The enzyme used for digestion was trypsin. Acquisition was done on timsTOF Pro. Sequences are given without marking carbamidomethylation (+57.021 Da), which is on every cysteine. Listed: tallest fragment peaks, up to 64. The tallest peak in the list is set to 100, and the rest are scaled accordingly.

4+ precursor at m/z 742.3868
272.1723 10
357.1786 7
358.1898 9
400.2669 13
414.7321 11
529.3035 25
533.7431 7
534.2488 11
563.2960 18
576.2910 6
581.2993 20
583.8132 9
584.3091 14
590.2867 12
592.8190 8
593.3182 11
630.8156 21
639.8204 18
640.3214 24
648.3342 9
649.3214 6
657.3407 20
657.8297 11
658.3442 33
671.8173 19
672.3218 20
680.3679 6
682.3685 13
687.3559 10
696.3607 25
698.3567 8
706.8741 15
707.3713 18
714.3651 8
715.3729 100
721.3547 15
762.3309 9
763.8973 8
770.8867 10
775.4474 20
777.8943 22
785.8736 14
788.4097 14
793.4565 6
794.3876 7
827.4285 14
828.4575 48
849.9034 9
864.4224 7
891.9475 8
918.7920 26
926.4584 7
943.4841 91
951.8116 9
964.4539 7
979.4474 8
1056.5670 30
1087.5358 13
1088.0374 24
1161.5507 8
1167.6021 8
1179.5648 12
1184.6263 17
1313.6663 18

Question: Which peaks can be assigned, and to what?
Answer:
272.17: y2
400.27: y3
529.30: y4
715.37: y6
358.19: y6^2+
828.46: y7
414.73: y7^2+
943.48: y8
1056.57: y9
1184.63: y10
592.82: y10^2+
1313.67: y11
657.34: y11^2+
706.87: y12^2+
788.41: y13^2+
1087.54: y19^2+
918.79: y24^3+
951.81: y25^3+
793.46: b7
639.82: b12^2+
696.36: b13^2+
777.89: b14^2+
827.43: b15^2+
891.95: b16^2+
926.46: y8-17
1167.60: y10-17
583.81: y10-18^2+
584.31: y10-17^2+
648.33: y11-18^2+
775.45: b7-18
630.82: b12-18^2+
687.36: b13-18^2+
357.18: int. VEQ
593.32: y10^2+ isotope
640.32: b12^2+ isotope
707.37: y12^2+ isotope
1088.04: y19^2+ isotope

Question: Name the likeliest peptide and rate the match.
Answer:
1. IVSVEKHPDADSLYVEQIDLGEEKPR | 0.99